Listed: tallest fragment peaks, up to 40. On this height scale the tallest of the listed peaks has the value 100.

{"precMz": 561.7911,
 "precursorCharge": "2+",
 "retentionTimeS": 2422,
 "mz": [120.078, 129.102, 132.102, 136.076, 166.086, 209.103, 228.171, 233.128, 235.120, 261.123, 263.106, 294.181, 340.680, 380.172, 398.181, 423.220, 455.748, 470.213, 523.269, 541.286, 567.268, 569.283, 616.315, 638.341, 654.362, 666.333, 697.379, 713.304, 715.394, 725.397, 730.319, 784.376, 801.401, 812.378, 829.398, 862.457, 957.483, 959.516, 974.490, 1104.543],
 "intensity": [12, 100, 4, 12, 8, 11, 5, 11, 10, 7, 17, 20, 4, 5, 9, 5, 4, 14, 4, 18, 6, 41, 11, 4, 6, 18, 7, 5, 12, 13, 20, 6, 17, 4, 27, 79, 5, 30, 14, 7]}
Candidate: YPHAFNVKF, probability 99%
Modifications: none
Theoretical neutral mass: 1121.5658 Da
Precursor mass error: +1.6 ppm
Cleavages seen: 6 of 8
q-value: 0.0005
Fragment assignments: imm F at 120.078; imm Y at 136.076; y1+ at 166.086; HA internal at 209.103; VK internal at 228.171; a2+ at 233.128; PH internal at 235.120; b2+ at 261.123; y2+ at 294.181; b3-H2O+ at 380.172; b3+ at 398.181; y7-NH3++ at 423.220; HAFN internal at 470.213; PHAFN internal at 567.268; y5+ at 654.362; PHAFNV internal at 666.333; b6-NH3+ at 713.304; y6+ at 725.397; a7+ at 801.401; b7-NH3+ at 812.378; b7+ at 829.398; y7+ at 862.457; y8+ at 959.516

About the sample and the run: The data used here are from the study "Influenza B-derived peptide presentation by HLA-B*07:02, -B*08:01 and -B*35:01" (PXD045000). The sample analysed here came from Homo sapiens. The sample: strain: C1R.B*07:02; material: B-lymphoblastoid cells; genotype: transfected with HLA-B*07:02; treatment: uninfected; extract: HLA class I peptides immunopurified with W6/32 antibody; fraction: pool 2. Protease digestion: not performed. Tandem mass spectra were obtained on Q Exactive.